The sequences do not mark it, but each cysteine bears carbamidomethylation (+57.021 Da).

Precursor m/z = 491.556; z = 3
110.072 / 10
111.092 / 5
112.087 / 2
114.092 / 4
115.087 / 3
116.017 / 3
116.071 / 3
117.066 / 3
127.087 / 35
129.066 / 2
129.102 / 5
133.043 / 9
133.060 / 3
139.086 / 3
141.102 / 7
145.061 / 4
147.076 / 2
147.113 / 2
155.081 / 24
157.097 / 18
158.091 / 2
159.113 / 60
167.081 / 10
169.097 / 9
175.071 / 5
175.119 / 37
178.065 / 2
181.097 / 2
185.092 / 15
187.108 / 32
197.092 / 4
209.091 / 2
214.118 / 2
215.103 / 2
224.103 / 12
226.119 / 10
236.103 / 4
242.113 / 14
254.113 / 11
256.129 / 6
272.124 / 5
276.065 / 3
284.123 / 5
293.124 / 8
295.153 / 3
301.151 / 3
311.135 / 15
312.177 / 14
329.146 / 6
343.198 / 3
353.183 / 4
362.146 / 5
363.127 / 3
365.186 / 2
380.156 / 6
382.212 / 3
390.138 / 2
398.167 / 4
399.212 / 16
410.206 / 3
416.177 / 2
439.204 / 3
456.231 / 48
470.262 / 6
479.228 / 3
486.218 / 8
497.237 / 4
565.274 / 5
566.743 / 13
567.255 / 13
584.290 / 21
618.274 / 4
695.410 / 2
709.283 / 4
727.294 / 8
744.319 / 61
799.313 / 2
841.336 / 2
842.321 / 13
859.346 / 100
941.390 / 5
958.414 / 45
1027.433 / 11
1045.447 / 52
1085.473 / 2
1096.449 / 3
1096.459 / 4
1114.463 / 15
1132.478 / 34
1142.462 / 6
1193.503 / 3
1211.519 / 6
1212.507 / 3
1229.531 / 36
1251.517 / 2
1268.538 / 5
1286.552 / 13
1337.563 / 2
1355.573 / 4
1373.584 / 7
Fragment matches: {"y7": 859.346, "y6": 744.319, "a2": 159.113, "y9": 1045.447, "y4": 456.231, "y8": 958.414, "y1": 175.119, "y11": 1229.531, "internal GP-CO": 127.087, "y10": 1132.478, "b2": 187.108, "internal GP": 155.081, "y5": 584.290, "internal PS-CO": 157.097, "y3": 399.212, "internal PS": 185.092, "y10-H2O": 1114.463, "y2": 312.177, "internal SGP": 242.113, "y12": 1286.552, "y7-NH3": 842.321, "y10 2+": 566.743, "internal SGP-H2O": 224.103, "internal PSS-H2O": 254.113, "y9-H2O": 1027.433, "internal PS-H2O": 167.081, "b3-H2O": 226.119, "imm. H": 110.072, "imm. C(cam)": 133.043, "b2-H2O": 169.097, "y6-NH3": 727.294, "internal PSSVD": 486.218, "y13": 1373.584, "internal SGPS": 329.146, "y11-H2O": 1211.519, "internal SS": 175.071, "internal PSS": 272.124, "y12-H2O": 1268.538, "y8-NH3": 941.390, "internal SG": 145.061, "b6-H2O": 497.237, "y13-H2O": 1355.573, "y4-NH3": 439.204, "internal DC": 276.065, "y2-NH3": 295.153, "y11-NH3": 1212.507, "b5-H2O": 410.206, "internal SG-CO": 117.066, "internal SS-CO": 147.076, "y7-H2O": 841.336, "imm. R-NH3": 112.087, "internal VD": 215.103, "y1-NH3": 158.091}
Best hit: VSGPSSVDCQGSHR (confident, 99%)
PTMs: only the fixed ones
Chemical formula: C57H93N21O23S
Calculated mass: 1471.6474 Da
Explained intensity: 83%
Cleavages seen: 13 of 13
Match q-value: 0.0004
Neutral mass: 1471.646 Da
Stretches of unproven order: none

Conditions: The study covers Spodoptera frugiperda and Trichoplusia ni. The sample: strain: Sf21; material: cells; extract: tryptic peptides, high pH reversed-phase prefractionated; method: MaxQuant Andromeda peak list, HCD FTMS. The enzyme used for digestion was trypsin. Multiply charged fragments may be listed at their singly charged m/z, since the data were charge-deconvoluted.